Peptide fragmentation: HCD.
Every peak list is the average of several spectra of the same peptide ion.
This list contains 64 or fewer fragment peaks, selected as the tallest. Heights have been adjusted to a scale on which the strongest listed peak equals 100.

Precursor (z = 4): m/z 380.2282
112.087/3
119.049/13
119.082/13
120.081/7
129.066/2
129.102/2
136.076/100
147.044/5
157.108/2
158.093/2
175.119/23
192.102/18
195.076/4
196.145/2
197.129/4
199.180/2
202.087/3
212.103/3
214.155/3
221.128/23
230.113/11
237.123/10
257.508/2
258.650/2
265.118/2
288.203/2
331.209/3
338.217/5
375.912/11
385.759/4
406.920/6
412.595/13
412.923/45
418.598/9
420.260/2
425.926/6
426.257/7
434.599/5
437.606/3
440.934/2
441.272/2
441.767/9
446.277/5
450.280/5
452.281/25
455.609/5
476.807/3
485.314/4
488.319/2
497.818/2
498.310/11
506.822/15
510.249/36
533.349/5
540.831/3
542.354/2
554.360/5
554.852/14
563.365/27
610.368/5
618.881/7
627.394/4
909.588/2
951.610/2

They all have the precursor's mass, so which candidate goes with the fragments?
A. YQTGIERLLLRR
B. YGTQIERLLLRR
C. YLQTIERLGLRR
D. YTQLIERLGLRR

Answer: D (YTQLIERLGLRR).

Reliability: near certain
Peak identities: 136.076 imm Y; 563.365 y9++; 452.281 y11+++; 175.119 y1; 506.822 y8++; 554.852 y9-NH3++; 498.310 y8-NH3++; 375.912 y9+++; 230.113 internal-TQ; 237.123 a2; 441.767 y7-NH3++; 418.598 y10+++; 618.881 y10-NH3++; 450.280 y7++; 338.217 y8+++; 554.360 y9-H2O++; 627.394 y10++; 385.759 y6++; 212.103 internal-TQ-H2O; 112.087 imm R-NH3; 497.818 y8-H2O++; 265.118 b2; 257.508 y6+++; 157.108 y1-H2O; 441.272 y7-H2O++; 158.093 y1-NH3